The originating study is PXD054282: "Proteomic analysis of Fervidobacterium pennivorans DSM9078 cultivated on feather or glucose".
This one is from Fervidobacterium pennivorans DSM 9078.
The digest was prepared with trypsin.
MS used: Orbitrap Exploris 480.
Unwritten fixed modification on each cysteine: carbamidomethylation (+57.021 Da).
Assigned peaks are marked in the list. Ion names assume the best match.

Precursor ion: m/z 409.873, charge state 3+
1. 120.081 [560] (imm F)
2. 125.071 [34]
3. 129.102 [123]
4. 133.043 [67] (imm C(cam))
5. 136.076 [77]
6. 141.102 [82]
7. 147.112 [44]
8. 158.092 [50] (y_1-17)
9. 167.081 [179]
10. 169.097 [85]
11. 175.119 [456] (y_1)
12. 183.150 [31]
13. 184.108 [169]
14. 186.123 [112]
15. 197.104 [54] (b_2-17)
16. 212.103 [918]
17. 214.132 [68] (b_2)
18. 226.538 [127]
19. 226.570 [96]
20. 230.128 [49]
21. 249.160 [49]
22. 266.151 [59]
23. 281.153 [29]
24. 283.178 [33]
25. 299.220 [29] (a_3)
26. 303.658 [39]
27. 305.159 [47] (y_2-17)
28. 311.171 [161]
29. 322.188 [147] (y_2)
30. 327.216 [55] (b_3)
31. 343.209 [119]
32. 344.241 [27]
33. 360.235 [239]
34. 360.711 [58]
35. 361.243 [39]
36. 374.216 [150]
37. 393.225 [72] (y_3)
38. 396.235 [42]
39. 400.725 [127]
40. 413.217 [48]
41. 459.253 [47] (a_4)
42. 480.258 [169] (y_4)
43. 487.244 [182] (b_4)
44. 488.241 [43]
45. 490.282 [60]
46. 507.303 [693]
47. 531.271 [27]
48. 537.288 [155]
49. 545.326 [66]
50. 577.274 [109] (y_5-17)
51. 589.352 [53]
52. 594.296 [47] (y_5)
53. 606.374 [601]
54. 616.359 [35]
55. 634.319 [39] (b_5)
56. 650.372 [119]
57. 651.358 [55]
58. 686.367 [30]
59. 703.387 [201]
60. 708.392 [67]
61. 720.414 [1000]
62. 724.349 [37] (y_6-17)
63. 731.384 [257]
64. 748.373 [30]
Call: GRICFNSAFR 0.99
PTMs: only the fixed ones
Theoretical neutral mass: 1226.5979 Da
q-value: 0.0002
Protein match: Transporter component (Ferpe_0830, H9UBQ3)
Protein positions: 19-28
Taxon: Fervidobacterium pennivorans